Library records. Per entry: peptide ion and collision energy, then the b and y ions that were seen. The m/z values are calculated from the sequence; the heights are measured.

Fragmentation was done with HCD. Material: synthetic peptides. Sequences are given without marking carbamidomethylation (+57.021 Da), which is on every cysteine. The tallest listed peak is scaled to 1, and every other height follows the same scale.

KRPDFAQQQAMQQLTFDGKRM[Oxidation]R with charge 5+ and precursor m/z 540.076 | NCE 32
175.119=0.20 <y(1)+>
281.821=0.02 <b(7)+++>
285.203=0.09 <b(2)+>
322.679=0.02 <b(5)++>
324.507=0.14 <b(8)+++>
332.190=0.35 <y(5)++>
342.843=0.02 <y(8)+++>
358.198=0.18 <b(6)++>
367.193=0.09 <b(9)+++>
389.703=0.06 <y(6)++>
390.872=0.11 <b(10)+++>
422.227=0.29 <b(7)++>
423.224=0.04 <y(10)+++>
463.237=0.23 <y(7)++>
477.238=0.05 <b(12)+++>
486.257=0.37 <b(8)++>
497.283=0.08 <b(4)+>
513.761=0.96 <y(8)++>
519.925=0.03 <b(13)+++>
533.269=0.10 <y(13)+++>
550.286=0.53 <b(9)++>
570.303=0.67 <y(9)++>
585.804=1.00 <b(10)++>
591.302=0.03 <b(15)+++>
634.332=0.55 <y(10)++>
640.325=0.04 <b(16)+++>
644.352=0.10 <b(5)+>
651.325=0.33 <b(11)++>
663.372=0.06 <y(5)+>
698.362=0.32 <y(11)++>
715.354=0.24 <b(12)++>
763.882=0.13 <y(12)++>
779.383=0.11 <b(13)++>
799.401=0.08 <y(13)++>
843.447=0.08 <b(7)+>
971.506=0.04 <b(8)+>

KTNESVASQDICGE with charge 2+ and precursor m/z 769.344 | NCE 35
148.060=0.17 <y(1)+>
205.082=0.26 <y(2)+>
230.150=0.02 <b(2)+>
344.193=0.05 <b(3)+>
365.113=1.00 <y(3)+>
365.690=0.02 <b(7)++>
473.235=0.13 <b(4)+>
478.197=0.05 <y(4)+>
530.749=0.07 <b(10)++>
560.267=0.11 <b(5)+>
593.224=0.02 <y(5)+>
659.336=0.35 <b(6)+>
730.373=0.32 <b(7)+>
817.405=0.14 <b(8)+>
945.464=0.09 <b(9)+>
1060.491=0.67 <b(10)+>
1173.575=0.15 <b(11)+>
1333.605=0.01 <b(12)+>

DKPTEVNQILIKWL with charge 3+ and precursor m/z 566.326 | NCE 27
132.102=0.33 <y(1)+>
244.129=0.24 <b(2)+>
286.140=0.05 <b(5)++>
318.181=0.26 <y(2)+>
335.674=0.03 <b(6)++>
336.726=0.16 <y(5)++>
392.695=0.19 <b(7)++>
393.268=0.06 <y(6)++>
446.276=0.51 <y(3)+>
456.725=0.49 <b(8)++>
457.297=0.02 <y(7)++>
513.267=0.13 <b(9)++>
514.319=0.05 <y(8)++>
559.360=0.47 <y(4)+>
569.809=0.07 <b(10)++>
571.272=0.24 <b(5)+>
670.341=0.28 <b(6)+>
672.444=1.00 <y(5)+>
727.424=0.06 <y(12)++>
783.438=0.09 <b(13)++>
784.384=0.15 <b(7)+>
785.528=0.26 <y(6)+>
912.442=0.60 <b(8)+>
1025.526=0.12 <b(9)+>
1138.610=0.04 <b(10)+>
1251.694=0.05 <b(11)+>

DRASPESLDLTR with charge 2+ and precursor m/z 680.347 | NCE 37
175.119=0.63 <y(1)+>
272.135=0.19 <b(2)+>
276.167=0.08 <y(2)+>
328.654=0.01 <b(6)++>
343.172=0.07 <b(3)+>
372.170=0.04 <b(7)++>
389.251=0.90 <y(3)+>
417.222=0.03 <y(7)++>
428.712=0.01 <b(8)++>
430.204=0.11 <b(4)+>
465.748=0.10 <y(8)++>
486.225=0.01 <b(9)++>
504.278=0.07 <y(4)+>
509.264=0.01 <y(9)++>
593.291=0.02 <b(11)++>
617.362=0.06 <y(5)+>
622.833=1.00 <y(11)++>
656.300=0.19 <b(6)+>
704.394=0.29 <y(6)+>
743.332=0.13 <b(7)+>
833.436=0.09 <y(7)+>
856.416=0.22 <b(8)+>
930.489=0.48 <y(8)+>
971.443=0.82 <b(9)+>
1017.521=0.20 <y(9)+>
1084.527=0.07 <b(10)+>
1088.558=0.31 <y(10)+>
1185.575=0.06 <b(11)+>

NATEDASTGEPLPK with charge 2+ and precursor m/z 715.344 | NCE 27
147.113=0.02 <y(1)+>
186.087=0.66 <b(2)+>
244.166=0.77 <y(2)+>
287.135=0.24 <b(3)+>
357.250=0.02 <y(3)+>
416.178=0.08 <b(4)+>
454.302=0.54 <y(4)+>
531.205=0.09 <b(5)+>
583.345=0.08 <y(5)+>
602.242=0.13 <b(6)+>
622.804=0.11 <y(12)++>
640.366=0.41 <y(6)+>
689.274=0.03 <b(7)+>
741.414=0.48 <y(7)+>
828.446=0.91 <y(8)+>
899.483=0.57 <y(9)+>
976.385=0.04 <b(10)+>
1014.510=1.00 <y(10)+>
1143.553=0.87 <y(11)+>
1186.522=0.08 <b(12)+>
1244.600=0.91 <y(12)+>

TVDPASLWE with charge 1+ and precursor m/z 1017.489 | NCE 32
201.123=0.29 <b(2)+>
316.150=0.86 <b(3)+>
334.140=0.88 <y(2)+>
484.240=0.53 <b(5)+>
571.272=0.51 <b(6)+>
684.356=1.00 <b(7)+>
702.346=0.85 <y(6)+>
870.436=0.32 <b(8)+>

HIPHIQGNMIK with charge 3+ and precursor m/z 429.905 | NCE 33
147.113=0.48 <y(1)+>
243.135=0.25 <b(4)++>
251.150=0.59 <b(2)+>
260.197=0.12 <y(2)+>
299.677=0.03 <b(5)++>
348.203=0.08 <b(3)+>
363.706=0.17 <b(6)++>
391.237=0.02 <y(3)+>
392.217=0.16 <b(7)++>
449.238=1.00 <b(8)++>
470.755=0.12 <y(8)++>
485.262=0.35 <b(4)+>
505.280=0.01 <y(4)+>
514.758=0.07 <b(9)++>
519.282=0.09 <y(9)++>
562.302=0.18 <y(5)+>
575.824=0.01 <y(10)++>
598.346=0.23 <b(5)+>
690.360=0.14 <y(6)+>
803.444=0.07 <y(7)+>
897.469=0.10 <b(8)+>
940.503=0.02 <y(8)+>
1028.509=0.02 <b(9)+>